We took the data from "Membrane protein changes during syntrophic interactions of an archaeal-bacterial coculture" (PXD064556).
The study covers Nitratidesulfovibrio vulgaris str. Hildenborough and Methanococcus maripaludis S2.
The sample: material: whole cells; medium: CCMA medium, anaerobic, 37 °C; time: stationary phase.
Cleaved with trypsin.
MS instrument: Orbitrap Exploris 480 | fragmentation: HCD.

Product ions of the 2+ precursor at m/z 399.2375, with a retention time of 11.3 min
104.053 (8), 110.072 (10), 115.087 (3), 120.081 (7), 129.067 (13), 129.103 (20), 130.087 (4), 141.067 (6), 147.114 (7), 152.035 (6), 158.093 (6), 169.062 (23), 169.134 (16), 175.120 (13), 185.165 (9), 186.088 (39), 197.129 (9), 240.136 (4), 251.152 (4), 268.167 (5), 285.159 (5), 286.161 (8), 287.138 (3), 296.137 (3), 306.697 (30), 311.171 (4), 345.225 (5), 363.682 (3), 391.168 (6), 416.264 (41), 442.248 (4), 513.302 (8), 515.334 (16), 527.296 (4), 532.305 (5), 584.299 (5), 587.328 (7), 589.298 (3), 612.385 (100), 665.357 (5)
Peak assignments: 175.120 is y1 | 345.225 is y3 | 416.264 is y4 | 515.334 is y5 | 612.385 is y6 | 306.697 is y6++ | 186.088 is b2 | 169.062 is b2-NH3 | 158.093 is a2 | 169.134 is int. PV-CO | 197.129 is int. PV | 268.167 is int. PVA
Potential peptides:
1. GQPVAIGR [very strong]
Theoretical neutral mass: 796.4555 Da; Mass error: +6.2 ppm; Explained intensity: 63%; Bonds covered: 5 of 7; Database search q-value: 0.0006; Source protein: Glutamate synthase, small subunit (gltA, Q728X6); Position in protein: 114-121; Observed mass: 796.460 Da; Stretches of unproven order: G1-Q2, I6-G7